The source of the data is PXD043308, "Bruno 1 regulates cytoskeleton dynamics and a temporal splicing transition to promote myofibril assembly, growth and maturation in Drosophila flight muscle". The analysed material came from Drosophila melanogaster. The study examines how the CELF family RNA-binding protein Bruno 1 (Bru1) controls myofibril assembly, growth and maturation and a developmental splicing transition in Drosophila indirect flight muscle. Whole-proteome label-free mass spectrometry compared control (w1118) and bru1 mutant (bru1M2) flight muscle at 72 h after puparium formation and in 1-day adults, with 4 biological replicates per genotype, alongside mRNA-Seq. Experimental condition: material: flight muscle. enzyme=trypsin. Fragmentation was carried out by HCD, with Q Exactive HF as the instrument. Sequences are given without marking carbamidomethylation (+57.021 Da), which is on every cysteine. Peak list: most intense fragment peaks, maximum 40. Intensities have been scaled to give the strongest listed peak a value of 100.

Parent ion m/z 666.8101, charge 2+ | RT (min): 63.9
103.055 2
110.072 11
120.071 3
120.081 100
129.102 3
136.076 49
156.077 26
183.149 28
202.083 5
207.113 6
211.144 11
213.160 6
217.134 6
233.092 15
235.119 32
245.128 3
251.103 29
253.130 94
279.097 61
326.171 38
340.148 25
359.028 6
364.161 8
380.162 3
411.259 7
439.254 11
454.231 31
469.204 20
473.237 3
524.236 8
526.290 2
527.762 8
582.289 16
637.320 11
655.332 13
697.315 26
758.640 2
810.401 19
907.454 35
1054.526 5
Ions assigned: F immonium at 120.081 | y2+ at 253.130 | b2+ at 279.097 | Y immonium at 136.076 | int PLD at 326.171 | y8+ at 907.454 | y2-H2O+ at 235.119 | y8++ at 454.231 | a2+ at 251.103 | int PL-CO at 183.149 | y6+ at 697.315 | y1+ at 156.077 | y4+ at 469.204 | y7+ at 810.401 | y5+ at 582.289 | int PLDISE at 655.332 | H immonium at 110.072 | int PL at 211.144 | int PLDI at 439.254 | y9++ at 527.762 | y3-H2O+ at 364.161 | int FP-CO at 217.134 | y9+ at 1054.526 | int FP at 245.128 | int DFPL at 473.237 | int PLDIS at 526.290
Sequence: YDFPLDISEPH
Estimated probability: 0.99
Could also be: n/a
Modified residues: none | Formula: C62H85N13O20 | Mass error: +1.7 ppm | Cleavages seen: 8 of 10 | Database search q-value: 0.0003